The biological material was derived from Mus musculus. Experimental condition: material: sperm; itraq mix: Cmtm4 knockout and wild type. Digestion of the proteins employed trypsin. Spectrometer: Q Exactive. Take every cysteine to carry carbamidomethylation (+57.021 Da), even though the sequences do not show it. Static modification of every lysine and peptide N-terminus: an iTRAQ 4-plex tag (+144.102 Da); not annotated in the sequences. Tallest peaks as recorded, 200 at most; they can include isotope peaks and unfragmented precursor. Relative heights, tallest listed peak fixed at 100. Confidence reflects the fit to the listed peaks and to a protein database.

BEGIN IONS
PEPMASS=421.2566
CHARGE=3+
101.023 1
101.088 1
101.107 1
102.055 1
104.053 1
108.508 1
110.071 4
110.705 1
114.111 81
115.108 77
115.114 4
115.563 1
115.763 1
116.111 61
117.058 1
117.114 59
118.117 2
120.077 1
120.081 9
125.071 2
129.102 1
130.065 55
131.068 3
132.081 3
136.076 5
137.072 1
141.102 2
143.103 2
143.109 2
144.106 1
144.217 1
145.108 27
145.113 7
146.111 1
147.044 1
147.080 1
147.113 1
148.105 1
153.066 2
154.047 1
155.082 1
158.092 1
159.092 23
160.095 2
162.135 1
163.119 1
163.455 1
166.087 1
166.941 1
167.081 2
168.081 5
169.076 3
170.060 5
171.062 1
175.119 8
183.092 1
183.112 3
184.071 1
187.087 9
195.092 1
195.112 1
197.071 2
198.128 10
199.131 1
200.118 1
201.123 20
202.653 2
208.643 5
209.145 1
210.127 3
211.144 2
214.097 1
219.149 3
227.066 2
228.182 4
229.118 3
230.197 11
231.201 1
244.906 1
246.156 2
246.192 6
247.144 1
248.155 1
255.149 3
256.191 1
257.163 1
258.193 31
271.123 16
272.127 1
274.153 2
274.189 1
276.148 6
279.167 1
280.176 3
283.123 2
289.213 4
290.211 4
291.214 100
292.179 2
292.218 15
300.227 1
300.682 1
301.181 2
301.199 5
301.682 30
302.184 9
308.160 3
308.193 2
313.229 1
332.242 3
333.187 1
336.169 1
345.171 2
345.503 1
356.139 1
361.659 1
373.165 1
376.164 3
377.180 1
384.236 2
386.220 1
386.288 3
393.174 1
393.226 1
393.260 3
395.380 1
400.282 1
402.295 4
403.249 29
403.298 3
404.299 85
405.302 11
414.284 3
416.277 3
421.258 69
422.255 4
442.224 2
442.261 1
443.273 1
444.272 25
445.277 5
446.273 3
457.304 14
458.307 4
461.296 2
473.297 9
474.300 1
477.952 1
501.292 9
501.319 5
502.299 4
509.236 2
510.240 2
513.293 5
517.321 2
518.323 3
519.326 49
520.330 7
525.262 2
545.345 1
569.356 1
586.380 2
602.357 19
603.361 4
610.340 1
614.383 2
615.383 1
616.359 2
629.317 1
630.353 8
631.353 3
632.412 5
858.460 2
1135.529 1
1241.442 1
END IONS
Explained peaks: 114.111 is reporter, 115.108 is reporter, 115.114 is reporter, 116.111 is reporter, 117.114 is reporter, 118.117 is reporter isotope, 145.108 is tag ion, 146.111 is tag ion isotope, 159.092 is imm(W), 160.095 is imm(W) isotope, 201.123 is internal LD-CO, 202.653 is y2++, 229.118 is internal LD, 230.197 is a1, 231.201 is a1 isotope, 258.193 is b1, 274.189 is y1-NH3, 291.214 is y1, 292.218 is y1 isotope, 308.193 is y4-NH3++, 345.171 is internal WW-CO, 373.165 is internal WW, 386.288 is y2-H2O, 404.299 is y2, 405.302 is y2 isotope, 416.277 is a2, 421.258 is prec+++, 444.272 is b2, 445.277 is b2 isotope, 501.319 is y3-H2O, 519.326 is y3, 520.330 is y3 isotope, 602.357 is a3, 603.361 is a3 isotope, 630.353 is b3, 631.353 is b3 isotope, 632.412 is y4, 858.460 is b5
Sequence: LWWLDLK
Match probability: 99%
Molecular formula: C58[13C]6H96N12[15N]2O12; Monoisotopic mass: 1260.7474 Da; Explained intensity: 65%; Bond coverage: 6 of 6; Organism: Mus musculus; Measured neutral mass: 1260.748 Da; Order not shown by the fragments: none